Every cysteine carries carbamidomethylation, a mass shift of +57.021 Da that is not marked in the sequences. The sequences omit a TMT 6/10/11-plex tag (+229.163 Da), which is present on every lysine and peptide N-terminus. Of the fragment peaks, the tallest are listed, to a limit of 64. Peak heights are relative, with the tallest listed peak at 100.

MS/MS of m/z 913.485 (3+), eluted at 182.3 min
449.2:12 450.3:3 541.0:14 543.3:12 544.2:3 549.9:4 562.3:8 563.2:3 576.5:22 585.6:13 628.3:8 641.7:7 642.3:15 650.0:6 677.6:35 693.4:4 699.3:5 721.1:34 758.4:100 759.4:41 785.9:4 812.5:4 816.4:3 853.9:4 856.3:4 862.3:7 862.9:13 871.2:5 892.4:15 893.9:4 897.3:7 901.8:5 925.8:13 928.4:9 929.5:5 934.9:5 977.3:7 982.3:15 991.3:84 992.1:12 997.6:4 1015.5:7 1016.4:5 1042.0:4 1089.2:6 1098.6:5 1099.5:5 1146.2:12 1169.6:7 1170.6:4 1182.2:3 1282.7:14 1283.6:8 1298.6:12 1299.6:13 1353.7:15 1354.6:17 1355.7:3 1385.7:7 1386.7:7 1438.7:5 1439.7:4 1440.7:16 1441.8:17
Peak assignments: y3 +NCR 449.2, y4 +I 562.3, y6 +PV 758.4, y8 +GI 928.4, y9 +S 1015.5, y12 +PDA 1298.6, y12++ 650.0, y13 +S 1385.7, y13++ 693.4, b3 +AEL 543.3, b7 997.6, b9 +TA 1169.6, b10 +I 1282.7, b11 +A 1353.7, b11++ 677.6, b12 +S 1440.7, b12++ 721.1, b18++ 991.3, b20++ +PV 1089.2, y14-H2O 1438.7, b6-H2O 816.4, b18-H2O++ 982.3, y3 13C 450.3, y4 13C 563.2, y6 13C 759.4, y8 13C 929.5, y9 13C 1016.4, b9 13C 1170.6, b10 13C 1283.6, y13 13C 1386.7, b12 13C 1441.8
Possible peptides:
1. AELPPPYTAIASPDASGIPVINCR (0.99)
Modifications: only the fixed ones; Chemical formula: C119[13C]4H197N30[15N]O37S; Monoisotopic mass: 2737.4312 Da; Organism: Homo sapiens; Measured neutral mass: 2737.433 Da; Residues the ladder does not order: A1-L3, P4-Y7, T8-A9, P13-A15, G17-I18, P19-V20, N22-R24

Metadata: Sampled organism(s): Homo sapiens. The sample: run type: fraction series; strain: Jurkat; material: cells; health: T-cell acute lymphoblastic leukemia cell line; time: 4 hours; tmt channels: vehicle (DMSO) x3, ALV1 1 µM, ALV2 1 µM; fraction: 5. The proteins underwent trypsin digestion. Recorded with CID fragmentation (instrument: Orbitrap Fusion Lumos). Fragment masses are of low resolution, good to about 0.5 m/z.